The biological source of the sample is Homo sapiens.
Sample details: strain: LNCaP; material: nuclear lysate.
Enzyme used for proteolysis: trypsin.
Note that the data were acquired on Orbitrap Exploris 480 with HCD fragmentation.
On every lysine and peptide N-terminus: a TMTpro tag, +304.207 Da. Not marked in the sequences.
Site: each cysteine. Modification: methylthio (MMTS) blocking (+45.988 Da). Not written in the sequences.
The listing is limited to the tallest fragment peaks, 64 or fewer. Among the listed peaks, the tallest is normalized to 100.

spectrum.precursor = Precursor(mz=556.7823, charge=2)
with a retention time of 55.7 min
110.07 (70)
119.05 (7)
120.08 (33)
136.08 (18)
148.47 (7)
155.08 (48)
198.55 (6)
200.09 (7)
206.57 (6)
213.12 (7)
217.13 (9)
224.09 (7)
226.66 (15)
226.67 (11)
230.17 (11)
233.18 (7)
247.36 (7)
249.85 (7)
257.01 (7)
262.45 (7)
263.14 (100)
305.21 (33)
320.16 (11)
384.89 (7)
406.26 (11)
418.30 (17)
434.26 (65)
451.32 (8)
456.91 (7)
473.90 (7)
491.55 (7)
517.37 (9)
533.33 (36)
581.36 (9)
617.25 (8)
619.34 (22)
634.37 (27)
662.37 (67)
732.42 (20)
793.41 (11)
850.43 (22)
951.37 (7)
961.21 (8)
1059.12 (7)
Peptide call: EVEMGPF
Posterior probability: 95%
Modified residues: only the fixed ones | Monoisotopic mass: 1111.5544 Da | Mass error: -3.9 ppm | Explained intensity: 56%
Fragment matches:
- 120.08: immonium F
- 155.08: internal-GP
- 263.14: y2+
- 305.21: cleaved tag
- 320.16: y3+
- 406.26: a1+
- 434.26: b1+
- 533.33: b2+
- 634.37: a3+
- 662.37: b3+
- 793.41: b4+
- 850.43: b5+